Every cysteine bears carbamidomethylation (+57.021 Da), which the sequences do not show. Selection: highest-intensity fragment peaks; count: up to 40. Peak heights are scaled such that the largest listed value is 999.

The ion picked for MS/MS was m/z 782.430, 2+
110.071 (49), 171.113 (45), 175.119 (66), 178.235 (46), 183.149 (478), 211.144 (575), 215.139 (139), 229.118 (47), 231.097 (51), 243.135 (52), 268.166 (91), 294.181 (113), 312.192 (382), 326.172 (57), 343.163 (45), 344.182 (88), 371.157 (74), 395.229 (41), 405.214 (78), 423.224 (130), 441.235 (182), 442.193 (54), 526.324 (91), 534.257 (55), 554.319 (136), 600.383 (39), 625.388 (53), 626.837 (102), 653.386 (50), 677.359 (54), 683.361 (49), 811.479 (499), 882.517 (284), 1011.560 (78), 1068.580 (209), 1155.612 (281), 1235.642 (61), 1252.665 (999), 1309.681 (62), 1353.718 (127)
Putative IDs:
1. PLTPSGEAPNQALLR [0.99]
Molecular formula: C68H114N20O22; Calculated mass: 1562.8417 Da; Explained intensity: 76%; Observed mass: 1562.845 Da; Residues the ladder does not order: P1-L2, P9-N10, Q11-L14
Fragment matches:
y1	175.119
a2	183.149
b2	211.144
LT internal	215.139
b3-H2O	294.181
b3	312.192
TPSG internal	343.163
PSGE internal	371.157
PSGEA internal	442.193
y5	600.383
y12^2	626.837
y13^2	677.359
y7	811.479
y8	882.517
y9	1011.560
y10	1068.580
y11	1155.612
y12-NH3	1235.642
y12	1252.665
y13	1353.718

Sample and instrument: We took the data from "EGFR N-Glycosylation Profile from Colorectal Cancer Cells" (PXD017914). Source organism: Homo sapiens. The study profiles site-specific N-glycosylation of EGFR in colorectal cancer cells with altered sialyltransferase ST6Gal1 levels. EGFR was immunoprecipitated from SW48 cells (wild type and ST6Gal1 overexpression) and Caco-2 cells (wild type and ST6Gal1 knockout), and the ~170 kDa band was analysed by glycoproteomics. Sample details: material: EGFR immunoprecipitate from colorectal cancer cells (in-gel digest); extract: EGFR immunoprecipitation, ~170 kDa gel band. Peptides were produced with trypsin as the protease. Instrument: Orbitrap Fusion (fragmentation by HCD).